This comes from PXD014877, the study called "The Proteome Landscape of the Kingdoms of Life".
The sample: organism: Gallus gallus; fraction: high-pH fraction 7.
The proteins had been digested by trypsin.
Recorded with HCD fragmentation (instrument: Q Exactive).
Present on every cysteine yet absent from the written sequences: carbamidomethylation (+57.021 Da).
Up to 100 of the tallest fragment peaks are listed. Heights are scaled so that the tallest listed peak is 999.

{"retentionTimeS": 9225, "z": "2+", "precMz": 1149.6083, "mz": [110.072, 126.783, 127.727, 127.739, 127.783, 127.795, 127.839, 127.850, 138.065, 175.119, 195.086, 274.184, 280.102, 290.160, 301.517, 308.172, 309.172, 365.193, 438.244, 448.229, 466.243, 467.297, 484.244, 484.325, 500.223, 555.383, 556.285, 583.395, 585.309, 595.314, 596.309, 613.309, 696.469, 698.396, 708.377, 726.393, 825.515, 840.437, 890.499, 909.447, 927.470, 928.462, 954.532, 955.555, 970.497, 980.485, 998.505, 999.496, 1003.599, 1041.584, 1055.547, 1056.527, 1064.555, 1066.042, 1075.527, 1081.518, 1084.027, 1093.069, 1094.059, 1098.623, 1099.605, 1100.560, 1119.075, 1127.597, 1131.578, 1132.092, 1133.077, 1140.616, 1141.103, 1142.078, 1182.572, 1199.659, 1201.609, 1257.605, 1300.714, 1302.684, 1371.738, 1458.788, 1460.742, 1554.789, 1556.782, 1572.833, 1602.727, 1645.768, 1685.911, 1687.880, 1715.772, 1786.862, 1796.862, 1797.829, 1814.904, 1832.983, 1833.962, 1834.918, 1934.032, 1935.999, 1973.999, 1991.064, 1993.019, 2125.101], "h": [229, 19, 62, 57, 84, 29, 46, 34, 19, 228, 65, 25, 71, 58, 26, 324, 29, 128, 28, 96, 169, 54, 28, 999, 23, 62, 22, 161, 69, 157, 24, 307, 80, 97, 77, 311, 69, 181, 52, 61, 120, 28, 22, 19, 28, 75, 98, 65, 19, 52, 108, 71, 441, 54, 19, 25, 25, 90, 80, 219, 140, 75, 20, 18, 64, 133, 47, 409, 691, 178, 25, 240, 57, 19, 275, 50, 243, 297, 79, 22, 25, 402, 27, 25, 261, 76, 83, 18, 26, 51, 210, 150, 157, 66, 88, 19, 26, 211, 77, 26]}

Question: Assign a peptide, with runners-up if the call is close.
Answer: IGHGTFLNSATTGSEELVPLVR
Posterior probability: 99%
Runners-up: none found

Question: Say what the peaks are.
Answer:
H immonium	110.072
y1	175.119
int(GH)	195.086
y2	274.184
b3-H2O	290.160
b3	308.172
b4	365.193
a5	438.244
b5-H2O	448.229
b5	466.243
y4-NH3	467.297
y4	484.325
y5	583.395
b6	613.309
y6	696.469
a7	698.396
b7-H2O	708.377
b7	726.393
y7	825.515
b8	840.437
b9-H2O	909.447
b9	927.470
b10-H2O	980.485
b10	998.505
y9	1041.584
y20-H2O++	1055.547
y20++	1064.555
y21++	1093.069
y10	1098.623
precursor-H2O++	1140.616
precursor-NH3++	1141.103
b12-H2O	1182.572
y11	1199.659
b13	1257.605
y12	1300.714
y13	1371.738
y14	1458.788
y15-H2O	1554.789
y15	1572.833
b16	1602.727
y16	1685.911
b18-H2O	1796.862
b18	1814.904
y17	1832.983
y18	1934.032
y19-NH3	1973.999
y19	1991.064

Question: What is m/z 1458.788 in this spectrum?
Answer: m/z 1458.788 = y14; the last 14 residues (SATTGSEELVPLVR), charge 1+.